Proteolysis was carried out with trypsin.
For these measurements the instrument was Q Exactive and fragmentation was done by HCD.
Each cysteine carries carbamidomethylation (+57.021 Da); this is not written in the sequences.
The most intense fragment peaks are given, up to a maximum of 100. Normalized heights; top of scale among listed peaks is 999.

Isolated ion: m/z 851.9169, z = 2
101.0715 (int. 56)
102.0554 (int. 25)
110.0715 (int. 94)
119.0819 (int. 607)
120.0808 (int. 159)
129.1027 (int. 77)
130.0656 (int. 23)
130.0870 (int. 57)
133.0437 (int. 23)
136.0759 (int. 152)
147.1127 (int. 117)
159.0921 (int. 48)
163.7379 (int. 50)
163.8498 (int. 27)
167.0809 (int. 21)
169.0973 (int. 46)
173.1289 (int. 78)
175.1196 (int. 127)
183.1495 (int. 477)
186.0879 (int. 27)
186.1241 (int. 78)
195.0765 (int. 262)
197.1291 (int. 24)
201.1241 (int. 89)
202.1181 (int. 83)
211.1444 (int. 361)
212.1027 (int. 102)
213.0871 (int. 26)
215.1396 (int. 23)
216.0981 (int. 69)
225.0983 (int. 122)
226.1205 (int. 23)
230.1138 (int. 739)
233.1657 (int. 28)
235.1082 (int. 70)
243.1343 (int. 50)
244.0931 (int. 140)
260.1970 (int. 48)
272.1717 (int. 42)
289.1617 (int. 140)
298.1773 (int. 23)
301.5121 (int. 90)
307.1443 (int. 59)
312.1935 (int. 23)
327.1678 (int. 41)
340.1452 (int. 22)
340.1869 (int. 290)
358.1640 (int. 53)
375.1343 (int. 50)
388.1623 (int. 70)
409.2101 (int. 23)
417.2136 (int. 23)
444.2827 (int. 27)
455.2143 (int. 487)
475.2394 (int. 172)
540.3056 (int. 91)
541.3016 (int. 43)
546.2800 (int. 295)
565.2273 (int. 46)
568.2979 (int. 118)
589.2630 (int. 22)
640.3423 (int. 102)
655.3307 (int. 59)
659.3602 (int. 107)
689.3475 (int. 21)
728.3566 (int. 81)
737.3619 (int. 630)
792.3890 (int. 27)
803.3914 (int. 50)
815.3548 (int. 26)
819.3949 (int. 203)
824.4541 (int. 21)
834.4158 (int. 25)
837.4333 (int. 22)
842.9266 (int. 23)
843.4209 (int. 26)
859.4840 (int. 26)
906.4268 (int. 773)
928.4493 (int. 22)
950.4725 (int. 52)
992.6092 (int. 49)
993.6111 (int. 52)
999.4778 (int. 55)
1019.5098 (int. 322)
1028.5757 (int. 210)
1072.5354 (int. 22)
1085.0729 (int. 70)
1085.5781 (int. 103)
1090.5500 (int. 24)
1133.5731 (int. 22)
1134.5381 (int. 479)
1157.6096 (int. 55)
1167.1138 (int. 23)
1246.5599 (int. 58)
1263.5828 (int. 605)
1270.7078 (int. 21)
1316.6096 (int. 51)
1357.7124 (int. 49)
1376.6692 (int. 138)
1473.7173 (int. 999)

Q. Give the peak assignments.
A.
101.0715	imm Q
102.0554	imm E
133.0437	imm C(cam)
159.0921	imm W
173.1289	internal IS-CO
175.1196	y1
183.1495	internal PL-CO
201.1241	internal IS
202.1181	a2
211.1444	internal PL
212.1027	b2-H2O
213.0871	b2-NH3
215.1396	internal LE-CO
226.1205	internal QP
230.1138	b2
243.1343	internal LE
289.1617	y2
327.1678	b3
340.1869	internal PLE
358.1640	internal LED
455.2143	internal PLED
475.2394	y3
546.2800	y4
568.2979	internal PLEDI
655.3307	internal PLEDIS
659.3602	y5
728.3566	y12-H2O++
737.3619	y12++
792.3890	y13-H2O++
819.3949	y6
906.4268	y7
1019.5098	y8
1134.5381	y9
1246.5599	y10-NH3
1263.5828	y10
1376.6692	y11
1473.7173	y12

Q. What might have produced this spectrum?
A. TQPLEDISCIAWNR
Confidence in the match: 0.99

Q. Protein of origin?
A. Protein transport protein Sec31A (SEC31A, Q5F3X8, Gallus gallus), residues 165 to 178.

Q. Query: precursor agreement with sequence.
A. By calculation the m/z is 851.9145, which means an error of +2.8 ppm.

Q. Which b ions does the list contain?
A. b2 and b3.

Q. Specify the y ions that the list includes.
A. y1, y2, y3, y4, y5, y6, y7, y8, y9, y10, y11 and y12.